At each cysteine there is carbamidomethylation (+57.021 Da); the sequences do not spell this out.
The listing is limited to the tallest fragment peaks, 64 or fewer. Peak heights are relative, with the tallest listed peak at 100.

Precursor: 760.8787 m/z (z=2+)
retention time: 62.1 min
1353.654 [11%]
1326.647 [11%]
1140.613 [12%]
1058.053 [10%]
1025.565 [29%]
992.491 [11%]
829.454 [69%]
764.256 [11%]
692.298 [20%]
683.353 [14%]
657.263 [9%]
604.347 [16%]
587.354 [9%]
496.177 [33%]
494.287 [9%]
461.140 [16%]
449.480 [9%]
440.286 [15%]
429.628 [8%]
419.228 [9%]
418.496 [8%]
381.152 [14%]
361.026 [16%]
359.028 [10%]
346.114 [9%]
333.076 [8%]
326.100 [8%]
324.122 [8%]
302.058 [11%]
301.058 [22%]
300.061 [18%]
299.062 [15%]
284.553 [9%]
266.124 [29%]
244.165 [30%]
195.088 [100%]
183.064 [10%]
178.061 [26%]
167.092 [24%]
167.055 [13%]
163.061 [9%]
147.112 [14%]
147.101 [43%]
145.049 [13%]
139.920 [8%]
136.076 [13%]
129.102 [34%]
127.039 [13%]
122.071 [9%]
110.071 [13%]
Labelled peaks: 110.071 immonium H; 129.102 y1-H2O; 147.112 y1; 167.092 a2; 195.088 b2; 266.124 b3; 381.152 b4; 496.177 b5; 604.347 y6; 692.298 b7; 829.454 y8; 1025.565 y10; 1140.613 y11; 1326.647 y13
Ranked matches:
1. GHADDPVPQGPFGVK: 99%
Formula: C68H101N19O21 | Share of listed intensity explained: 47% | Bond coverage: 7 of 14 | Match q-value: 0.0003 | Protein match: EFHB C-terminal EF-hand domain-containing protein (CHLRE_18g749947v5, A0A2K3CNK8) | Protein positions: 55-69 | Species: Chlamydomonas reinhardtii | Measured neutral mass: 1519.743 Da | Termini: one end was not made by the enzyme | Residues whose order the peaks leave open: G1-H2, P6-V7, P8-Q9, G10-V14

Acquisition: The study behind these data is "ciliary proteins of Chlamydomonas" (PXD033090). The sample analysed here came from Chlamydomonas reinhardtii. The sample: strain: 21gr (CC-1690, mt+); genotype: wild type; material: cilia. Proteins were subjected to digestion with trypsin. Acquired on Q Exactive HF with HCD.